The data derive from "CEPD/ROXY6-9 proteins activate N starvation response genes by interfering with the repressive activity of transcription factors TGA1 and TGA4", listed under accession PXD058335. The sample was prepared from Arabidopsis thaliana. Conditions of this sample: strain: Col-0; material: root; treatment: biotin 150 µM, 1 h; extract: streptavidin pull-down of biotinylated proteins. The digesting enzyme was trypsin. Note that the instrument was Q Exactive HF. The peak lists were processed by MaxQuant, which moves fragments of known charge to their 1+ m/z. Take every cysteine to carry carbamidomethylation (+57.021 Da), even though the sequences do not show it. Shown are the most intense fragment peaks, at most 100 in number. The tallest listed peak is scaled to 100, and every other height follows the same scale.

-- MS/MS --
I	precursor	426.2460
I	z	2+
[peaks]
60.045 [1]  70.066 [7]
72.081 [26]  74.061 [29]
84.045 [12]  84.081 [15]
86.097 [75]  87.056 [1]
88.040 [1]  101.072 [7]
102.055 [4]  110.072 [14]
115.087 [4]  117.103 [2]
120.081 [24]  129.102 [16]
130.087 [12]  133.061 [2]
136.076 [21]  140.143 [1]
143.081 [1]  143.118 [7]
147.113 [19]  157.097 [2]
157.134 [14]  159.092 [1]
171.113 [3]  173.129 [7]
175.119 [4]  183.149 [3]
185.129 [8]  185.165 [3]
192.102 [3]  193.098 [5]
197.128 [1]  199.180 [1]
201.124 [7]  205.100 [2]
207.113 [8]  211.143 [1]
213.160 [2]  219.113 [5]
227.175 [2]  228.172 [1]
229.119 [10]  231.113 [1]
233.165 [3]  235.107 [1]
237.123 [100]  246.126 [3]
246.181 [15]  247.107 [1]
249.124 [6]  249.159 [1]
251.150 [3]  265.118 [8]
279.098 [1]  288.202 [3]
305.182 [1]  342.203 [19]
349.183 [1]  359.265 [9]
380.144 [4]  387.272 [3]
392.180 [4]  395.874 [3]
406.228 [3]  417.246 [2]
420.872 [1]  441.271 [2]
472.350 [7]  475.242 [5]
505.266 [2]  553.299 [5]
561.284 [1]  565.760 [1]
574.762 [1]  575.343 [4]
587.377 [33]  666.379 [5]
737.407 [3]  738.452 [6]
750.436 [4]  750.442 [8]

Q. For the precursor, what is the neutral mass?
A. Applying (m/z − 1.00728) × 2 yields 850.477 Da.

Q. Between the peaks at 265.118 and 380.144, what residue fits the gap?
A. The difference is 115.026, which corresponds to aspartate (D), residue mass 115.027.

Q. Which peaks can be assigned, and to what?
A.
y1 +K 147.113
y2 +V 246.181
y3 +L 359.265
y4 +I 472.350
y5 +D 587.377
y6 +Y 750.442
b2 +TY 265.118
b3 +D 380.144
y1-H2O 129.102
y1-NH3 130.087
y2-H2O 228.172
b2-H2O 247.107
a1 74.061
a2 237.123
precursor-H2O++ 417.246
internal LV-CO 185.165
internal IL-CO 199.180
internal DI-CO 201.124
internal LV 213.160
internal IL 227.175
internal DI 229.119
internal YD 279.098
internal DIL 342.203
internal YDI 392.180
internal DILV 441.271
internal YDIL 505.266
imm(V) 72.081
imm(K-NH3) 84.081
imm(L/I) 86.097
imm(D) 88.040
imm(Y) 136.076

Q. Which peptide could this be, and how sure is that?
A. TYDILVK
Estimated confidence: confident, 99%